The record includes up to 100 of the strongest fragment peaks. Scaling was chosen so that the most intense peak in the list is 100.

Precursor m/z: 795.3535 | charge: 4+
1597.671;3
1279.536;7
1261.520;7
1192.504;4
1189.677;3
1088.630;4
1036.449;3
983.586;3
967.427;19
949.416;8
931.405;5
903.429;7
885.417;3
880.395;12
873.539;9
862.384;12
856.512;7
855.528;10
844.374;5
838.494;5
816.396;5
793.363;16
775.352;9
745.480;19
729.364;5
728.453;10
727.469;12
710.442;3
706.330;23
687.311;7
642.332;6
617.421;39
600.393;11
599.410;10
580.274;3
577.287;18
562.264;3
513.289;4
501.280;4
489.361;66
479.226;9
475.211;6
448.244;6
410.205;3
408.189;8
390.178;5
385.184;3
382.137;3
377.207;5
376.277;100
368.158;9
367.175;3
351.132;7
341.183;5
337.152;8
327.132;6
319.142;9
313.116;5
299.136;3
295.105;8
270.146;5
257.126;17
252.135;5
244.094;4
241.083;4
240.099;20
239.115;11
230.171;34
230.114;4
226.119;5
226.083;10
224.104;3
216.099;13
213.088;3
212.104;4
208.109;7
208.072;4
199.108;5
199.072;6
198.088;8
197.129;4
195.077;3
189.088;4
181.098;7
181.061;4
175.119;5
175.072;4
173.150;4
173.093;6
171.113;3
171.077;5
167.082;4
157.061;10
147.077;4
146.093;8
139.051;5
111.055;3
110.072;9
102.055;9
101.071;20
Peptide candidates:
1) (+229.16)-M(+15.99)AEESSSSS(+79.97)SSSS(+79.97)PTAATSQQQQLK(+229.16) [long shot, 10%]
2) (+229.16)-M(+15.99)AEESSSSSS(+79.97)SSS(+79.97)PTAATSQQQQLK(+229.16) [long shot, 10%]
3) (+229.16)-M(+15.99)AEESSSS(+79.97)SSSSS(+79.97)PTAATSQQQQLK(+229.16) [long shot, 10%]
4) (+229.16)-M(+15.99)AEESSSSSSSS(+79.97)S(+79.97)PTAATSQQQQLK(+229.16) [long shot, 10%]
Precursor neutral mass: 3177.385 Da
Ions assigned for the leading candidate: immonium Q at 101.071 | immonium E at 102.055 | internal SS-CO at 147.077 | internal SS-H2O at 157.061 | internal TS-H2O at 171.077 | internal PT-CO at 171.113 | internal TA at 173.093 | internal SS at 175.072 | internal PT-H2O at 181.098 | internal TS at 189.088 | internal SQ-H2O at 198.088 | internal PT at 199.108 | internal SQ at 216.099 | tag ion at 230.171 | internal PTA-H2O at 252.135 | internal QQ at 257.126 | internal PTA at 270.146 | internal PTAA at 341.183 | y(1)+ at 376.277 | b(1)+ at 377.207 | internal QQQ at 385.184 | b(2)+ at 448.244 | y(2)+ at 489.361 | b(3)-CH4SO+ at 513.289 | b(3)+ at 577.287 | y(3)-H2O+ at 599.410 | y(3)-NH3+ at 600.393 | y(3)+ at 617.421 | b(4)-CH4SO+ at 642.332 | b(4)+ at 706.330 | y(4)-H2O+ at 727.469 | y(4)-NH3+ at 728.453 | b(5)-CH4SO+ at 729.364 | y(4)+ at 745.480 | b(5)-H2O+ at 775.352 | b(5)+ at 793.363 | b(6)-CH4SO+ at 816.396 | y(5)-NH3+ at 856.512 | b(6)-H2O+ at 862.384 | y(5)+ at 873.539 | b(6)+ at 880.395 | b(7)-CH4SO+ at 903.429 | b(7)-H2O+ at 949.416 | b(7)+ at 967.427 | b(8)-H2O+ at 1036.449 | y(7)+ at 1088.630 | y(8)+ at 1189.677

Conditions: The sample under study is from Homo sapiens. The protease here was trypsin. Acquisition instrument: Q Exactive HF-X. These are deconvoluted peaks, so an ion of higher charge, the precursor included, can appear at its 1+ m/z.